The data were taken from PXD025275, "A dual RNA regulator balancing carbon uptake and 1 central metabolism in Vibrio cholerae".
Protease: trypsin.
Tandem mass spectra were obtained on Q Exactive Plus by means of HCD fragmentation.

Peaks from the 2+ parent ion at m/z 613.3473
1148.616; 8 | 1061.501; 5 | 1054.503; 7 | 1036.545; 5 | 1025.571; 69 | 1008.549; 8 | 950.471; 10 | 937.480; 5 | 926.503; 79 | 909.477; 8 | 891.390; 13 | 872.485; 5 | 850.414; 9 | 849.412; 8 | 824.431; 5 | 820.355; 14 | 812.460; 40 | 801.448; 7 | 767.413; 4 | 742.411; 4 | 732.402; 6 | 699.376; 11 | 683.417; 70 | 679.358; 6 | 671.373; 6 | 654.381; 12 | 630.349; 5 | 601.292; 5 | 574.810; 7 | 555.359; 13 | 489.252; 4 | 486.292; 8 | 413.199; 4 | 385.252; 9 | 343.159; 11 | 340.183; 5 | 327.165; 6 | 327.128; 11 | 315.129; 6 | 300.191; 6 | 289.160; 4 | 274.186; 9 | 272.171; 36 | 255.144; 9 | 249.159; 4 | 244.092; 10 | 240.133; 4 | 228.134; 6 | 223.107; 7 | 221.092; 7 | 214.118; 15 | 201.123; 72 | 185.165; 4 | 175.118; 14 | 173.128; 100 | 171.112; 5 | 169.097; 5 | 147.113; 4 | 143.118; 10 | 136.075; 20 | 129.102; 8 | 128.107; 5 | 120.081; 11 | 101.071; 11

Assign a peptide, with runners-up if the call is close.
TVVNEAGGLIPR - secure, 99%

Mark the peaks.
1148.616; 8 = ? | 1061.501; 5 = ? | 1054.503; 7 = ? | 1036.545; 5 = ? | 1025.571; 69 = y10 | 1008.549; 8 = y10-NH3 | 950.471; 10 = ? | 937.480; 5 = ? | 926.503; 79 = y9 | 909.477; 8 = y9-NH3 | 891.390; 13 = ? | 872.485; 5 = ? | 850.414; 9 = ? | 849.412; 8 = ? | 824.431; 5 = ? | 820.355; 14 = ? | 812.460; 40 = y8 | 801.448; 7 = ? | 767.413; 4 = ? | 742.411; 4 = ? | 732.402; 6 = ? | 699.376; 11 = ? | 683.417; 70 = y7 | 679.358; 6 = ? | 671.373; 6 = ? | 654.381; 12 = ? | 630.349; 5 = ? | 601.292; 5 = ? | 574.810; 7 = ? | 555.359; 13 = y5 | 489.252; 4 = ? | 486.292; 8 = ? | 413.199; 4 = ? | 385.252; 9 = y3 | 343.159; 11 = int. VNE | 340.183; 5 = ? | 327.165; 6 = ? | 327.128; 11 = ? | 315.129; 6 = int. NEA | 300.191; 6 = b3 | 289.160; 4 = ? | 274.186; 9 = ? | 272.171; 36 = y2 | 255.144; 9 = y2-NH3 | 249.159; 4 = ? | 244.092; 10 = int. NE | 240.133; 4 = ? | 228.134; 6 = int. GGL | 223.107; 7 = ? | 221.092; 7 = ? | 214.118; 15 = int. VN | 201.123; 72 = b2 | 185.165; 4 = ? | 175.118; 14 = y1 | 173.128; 100 = a2 | 171.112; 5 = int. GL | 169.097; 5 = ? | 147.113; 4 = ? | 143.118; 10 = int. GL-CO | 136.075; 20 = ? | 129.102; 8 = ? | 128.107; 5 = ? | 120.081; 11 = ? | 101.071; 11 = ?

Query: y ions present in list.
y1, y2, y3, y5, y7, y8, y9 and y10.

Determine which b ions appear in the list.
b2 and b3.